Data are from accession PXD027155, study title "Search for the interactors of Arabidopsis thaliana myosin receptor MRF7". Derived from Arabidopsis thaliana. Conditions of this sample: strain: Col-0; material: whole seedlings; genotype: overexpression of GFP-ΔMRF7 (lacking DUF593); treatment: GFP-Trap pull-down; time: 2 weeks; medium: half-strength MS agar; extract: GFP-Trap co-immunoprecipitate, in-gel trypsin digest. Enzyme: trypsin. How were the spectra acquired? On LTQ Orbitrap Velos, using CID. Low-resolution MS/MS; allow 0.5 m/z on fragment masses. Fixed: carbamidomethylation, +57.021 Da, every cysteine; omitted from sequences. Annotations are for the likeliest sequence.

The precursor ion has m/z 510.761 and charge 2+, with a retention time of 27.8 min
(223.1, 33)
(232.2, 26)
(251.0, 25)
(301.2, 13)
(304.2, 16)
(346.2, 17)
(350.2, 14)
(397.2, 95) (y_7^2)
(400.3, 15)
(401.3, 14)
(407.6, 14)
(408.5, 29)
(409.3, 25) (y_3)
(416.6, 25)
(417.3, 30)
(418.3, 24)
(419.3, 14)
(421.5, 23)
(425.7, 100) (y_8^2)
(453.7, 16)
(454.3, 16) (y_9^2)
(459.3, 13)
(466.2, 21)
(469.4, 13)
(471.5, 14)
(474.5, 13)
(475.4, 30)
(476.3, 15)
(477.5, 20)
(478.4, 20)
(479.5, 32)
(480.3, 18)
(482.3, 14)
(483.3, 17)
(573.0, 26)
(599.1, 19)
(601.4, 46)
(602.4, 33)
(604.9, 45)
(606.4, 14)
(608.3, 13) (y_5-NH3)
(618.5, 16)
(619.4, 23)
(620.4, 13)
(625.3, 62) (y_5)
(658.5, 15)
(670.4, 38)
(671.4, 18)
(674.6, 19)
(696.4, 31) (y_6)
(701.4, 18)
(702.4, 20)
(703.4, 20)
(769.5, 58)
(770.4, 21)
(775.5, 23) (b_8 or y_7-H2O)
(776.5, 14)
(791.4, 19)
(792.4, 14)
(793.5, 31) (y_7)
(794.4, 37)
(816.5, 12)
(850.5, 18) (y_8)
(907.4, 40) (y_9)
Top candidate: LGGPADTYAR, 99%
Modified residues: none
Formula: C44H69N13O15
Share of listed intensity explained: 28%
Observed mass: 1019.507 Da
Cleavage: one end was not made by the enzyme